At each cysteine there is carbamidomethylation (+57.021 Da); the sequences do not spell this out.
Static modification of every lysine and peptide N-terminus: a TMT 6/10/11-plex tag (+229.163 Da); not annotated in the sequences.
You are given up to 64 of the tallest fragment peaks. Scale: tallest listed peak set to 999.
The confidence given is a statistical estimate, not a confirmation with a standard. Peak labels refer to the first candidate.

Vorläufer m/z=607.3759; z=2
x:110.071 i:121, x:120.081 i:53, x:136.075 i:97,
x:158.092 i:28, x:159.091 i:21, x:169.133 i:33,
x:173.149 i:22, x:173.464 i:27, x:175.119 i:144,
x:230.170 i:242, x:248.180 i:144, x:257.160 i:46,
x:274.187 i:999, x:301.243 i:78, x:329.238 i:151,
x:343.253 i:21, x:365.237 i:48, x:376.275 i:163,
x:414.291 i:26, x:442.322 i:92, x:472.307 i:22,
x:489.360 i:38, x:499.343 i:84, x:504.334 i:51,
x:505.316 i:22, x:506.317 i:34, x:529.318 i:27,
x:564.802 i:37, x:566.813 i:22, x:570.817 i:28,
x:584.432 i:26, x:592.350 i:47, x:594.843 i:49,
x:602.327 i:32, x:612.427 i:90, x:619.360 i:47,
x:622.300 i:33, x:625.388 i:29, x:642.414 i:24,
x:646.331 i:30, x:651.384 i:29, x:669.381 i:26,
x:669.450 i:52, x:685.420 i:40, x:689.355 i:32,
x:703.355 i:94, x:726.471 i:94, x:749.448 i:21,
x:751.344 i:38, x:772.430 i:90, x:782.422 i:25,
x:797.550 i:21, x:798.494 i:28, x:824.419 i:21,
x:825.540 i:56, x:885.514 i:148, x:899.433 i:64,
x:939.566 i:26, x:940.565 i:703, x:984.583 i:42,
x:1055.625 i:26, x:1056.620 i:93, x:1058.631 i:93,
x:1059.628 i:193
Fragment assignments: y1-NH3 158.09; y1 175.12; whole tag 230.17; y2-NH3 257.16; y2 274.19; a1 301.24; b1 329.24; b2 442.32; b3 499.34; a4 584.43; y6 602.33; b4 612.43; b5 669.45; b6 726.47; y8 772.43; b7 825.54; y9 885.51; b8 940.57
Proposed sequence: VLGLGGVDVR
Probability: 99%
Other possibilities: -
Formula: C51[13C]4H97N14[15N]O15
Precursor mass error: -1.7 ppm
Matched intensity: 59%
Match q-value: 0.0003
Species: Chaetomium thermophilum
Neutral mass: 1212.737 Da

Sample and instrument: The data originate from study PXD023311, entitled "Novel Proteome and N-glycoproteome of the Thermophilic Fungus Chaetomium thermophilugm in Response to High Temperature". Species: Thermochaetoides thermophila. Sample conditions: strain: CGMCC 3.17990; material: mycelium; medium: CCM medium; time: 3 days growth; temperature: 30, 50 and 55 °C mixed in one TMT set; fraction: 18. Protease: trypsin. The peptide ions were fragmented by HCD; the mass spectrometer was Q Exactive Plus.